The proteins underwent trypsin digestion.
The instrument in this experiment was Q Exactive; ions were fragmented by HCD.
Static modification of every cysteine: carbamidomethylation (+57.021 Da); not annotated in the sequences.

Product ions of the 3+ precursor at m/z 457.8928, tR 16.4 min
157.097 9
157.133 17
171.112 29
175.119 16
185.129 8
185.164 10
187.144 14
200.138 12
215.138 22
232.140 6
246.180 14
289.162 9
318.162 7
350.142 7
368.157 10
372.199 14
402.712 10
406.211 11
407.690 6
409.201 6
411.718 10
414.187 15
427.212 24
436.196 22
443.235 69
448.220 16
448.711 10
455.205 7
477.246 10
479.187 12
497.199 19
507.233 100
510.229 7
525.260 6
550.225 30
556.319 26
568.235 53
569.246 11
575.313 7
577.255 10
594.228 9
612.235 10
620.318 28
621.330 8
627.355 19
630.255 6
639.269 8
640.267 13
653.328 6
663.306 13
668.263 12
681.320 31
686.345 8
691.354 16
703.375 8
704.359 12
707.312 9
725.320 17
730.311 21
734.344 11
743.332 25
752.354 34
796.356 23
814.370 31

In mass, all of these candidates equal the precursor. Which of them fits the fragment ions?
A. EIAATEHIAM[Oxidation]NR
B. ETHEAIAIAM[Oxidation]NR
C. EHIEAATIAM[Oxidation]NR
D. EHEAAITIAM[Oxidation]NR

Answer B: ETHEAIAIAM[Oxidation]NR. Looking at matched b and y ions, we get 6 for A, 11 for B, 6 for C and 6 for D.

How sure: near certain, 99%
Explained peaks: y1 at 175.119, y2 at 289.162, y3 at 436.196, y4 at 507.233, y5 at 620.318, y6 at 691.354, b3 at 368.157, b4 at 497.199, b5 at 568.235, b6 at 681.320, b7 at 752.354, y3-CH4SO at 372.199, y4-CH4SO at 443.235, y5-CH4SO at 556.319, y6-CH4SO at 627.355, b3-H2O at 350.142, b4-H2O at 479.187, b5-H2O at 550.225, b6-H2O at 663.306, b7-H2O at 734.344, a6 at 653.328